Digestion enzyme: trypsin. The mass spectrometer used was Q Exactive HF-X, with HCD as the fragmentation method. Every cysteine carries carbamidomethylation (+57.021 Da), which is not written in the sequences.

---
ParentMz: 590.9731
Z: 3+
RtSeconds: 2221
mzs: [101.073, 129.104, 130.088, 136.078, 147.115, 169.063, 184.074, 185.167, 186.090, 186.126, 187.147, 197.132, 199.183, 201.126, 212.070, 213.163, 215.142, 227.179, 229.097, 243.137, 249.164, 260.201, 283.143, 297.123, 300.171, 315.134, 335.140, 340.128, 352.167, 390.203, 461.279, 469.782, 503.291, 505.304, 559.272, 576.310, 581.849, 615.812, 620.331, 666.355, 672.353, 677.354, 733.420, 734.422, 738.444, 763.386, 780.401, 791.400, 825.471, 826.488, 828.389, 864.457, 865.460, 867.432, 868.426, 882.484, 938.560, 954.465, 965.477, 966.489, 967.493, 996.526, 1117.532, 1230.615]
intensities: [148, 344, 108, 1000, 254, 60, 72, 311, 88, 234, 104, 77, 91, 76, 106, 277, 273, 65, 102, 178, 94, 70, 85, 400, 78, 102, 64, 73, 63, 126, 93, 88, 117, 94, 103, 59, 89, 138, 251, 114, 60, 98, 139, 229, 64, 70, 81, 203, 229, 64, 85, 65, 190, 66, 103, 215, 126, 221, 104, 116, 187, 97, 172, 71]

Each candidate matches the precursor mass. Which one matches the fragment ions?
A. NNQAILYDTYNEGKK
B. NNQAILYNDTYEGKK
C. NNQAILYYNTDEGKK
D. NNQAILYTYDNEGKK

Chosen: C (NNQAILYYNTDEGKK). b and y ions that find a matching peak: 9 for A, 9 for B, 12 for C and 9 for D.

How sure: 90%
Fragment ions: Imm-Q at 101.07, y1-H2O at 129.10, y1-NH3 at 130.09, Imm-Y at 136.08, y1 at 147.12, b2-NH3 at 212.07, b2 at 229.10, b3-NH3 at 340.13, y4 at 461.28, y9(2+) at 559.27, y5 at 576.31, y10(2+) at 615.81, y11(2+) at 672.35, y6 at 677.35, y13-NH3(2+) at 763.39, y7 at 791.40, y8 at 954.47, y9 at 1117.53, y10 at 1230.62